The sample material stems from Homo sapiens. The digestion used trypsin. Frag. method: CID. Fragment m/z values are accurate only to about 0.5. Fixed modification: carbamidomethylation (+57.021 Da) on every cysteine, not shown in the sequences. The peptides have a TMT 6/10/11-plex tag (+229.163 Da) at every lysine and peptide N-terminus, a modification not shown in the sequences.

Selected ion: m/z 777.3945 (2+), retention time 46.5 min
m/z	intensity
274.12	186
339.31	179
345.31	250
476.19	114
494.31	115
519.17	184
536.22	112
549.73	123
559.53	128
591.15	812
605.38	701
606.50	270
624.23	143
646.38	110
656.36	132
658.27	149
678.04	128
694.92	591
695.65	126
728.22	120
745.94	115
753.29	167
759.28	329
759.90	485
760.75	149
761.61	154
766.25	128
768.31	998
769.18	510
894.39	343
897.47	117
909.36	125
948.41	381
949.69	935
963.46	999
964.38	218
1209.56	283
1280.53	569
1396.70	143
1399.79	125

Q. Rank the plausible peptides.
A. DMDGFVSGLEVR (prob. 99%)

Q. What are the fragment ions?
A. 274.12 [y2] | 345.31 [b1] | 476.19 [b2] | 591.15 [b3] | 605.38 [y11++] | 759.28 [y7] | 768.31 [prec-H2O++] | 894.39 [b6] | 963.46 [y9] | 964.38 [y9 13C] | 1209.56 [y11] | 1280.53 [b10]

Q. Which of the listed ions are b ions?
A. b1, b2, b3, b6 and b10.

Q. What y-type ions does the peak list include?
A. y2, y7, y9 and y11.

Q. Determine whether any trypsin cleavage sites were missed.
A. Zero missed sites.